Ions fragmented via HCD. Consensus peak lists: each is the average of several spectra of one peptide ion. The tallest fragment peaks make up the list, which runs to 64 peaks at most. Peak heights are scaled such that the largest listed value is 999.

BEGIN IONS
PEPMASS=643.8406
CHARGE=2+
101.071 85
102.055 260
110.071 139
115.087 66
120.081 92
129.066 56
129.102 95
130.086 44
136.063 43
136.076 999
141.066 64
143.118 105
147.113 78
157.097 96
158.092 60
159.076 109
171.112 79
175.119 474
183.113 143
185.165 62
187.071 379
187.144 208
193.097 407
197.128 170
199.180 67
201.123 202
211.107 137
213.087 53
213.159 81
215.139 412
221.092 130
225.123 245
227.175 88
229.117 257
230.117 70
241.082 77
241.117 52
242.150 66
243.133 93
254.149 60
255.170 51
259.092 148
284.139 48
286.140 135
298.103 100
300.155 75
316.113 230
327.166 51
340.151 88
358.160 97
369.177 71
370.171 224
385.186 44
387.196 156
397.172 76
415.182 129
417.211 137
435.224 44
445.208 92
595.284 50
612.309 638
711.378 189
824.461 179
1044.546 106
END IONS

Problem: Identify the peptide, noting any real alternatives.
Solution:
  ELGYLVPQPDR [very strong]

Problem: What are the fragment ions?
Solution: 175.119 -> y1, 387.196 -> y3, 612.309 -> y5, 711.378 -> y6, 824.461 -> y7, 1044.546 -> y9, 243.133 -> b2, 300.155 -> b3, 158.092 -> y1-NH3, 370.171 -> y3-NH3, 595.284 -> y5-NH3, 225.123 -> b2-H2O, 445.208 -> b4-H2O, 102.055 -> a1, 215.139 -> a2, 143.118 -> int. LG-CO, 171.112 -> int. LG, 185.165 -> int. LV-CO, 193.097 -> int. GY-CO, 197.128 -> int. VP, 213.087 -> int. PD, 213.159 -> int. LV, 221.092 -> int. GY, 101.071 -> immonium Q, 136.076 -> immonium Y

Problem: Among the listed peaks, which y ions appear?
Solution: y1, y3, y5, y6, y7 and y9.

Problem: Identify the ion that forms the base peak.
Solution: The peak at m/z 136.076 comes from immonium Y, that is, the immonium ion of tyrosine.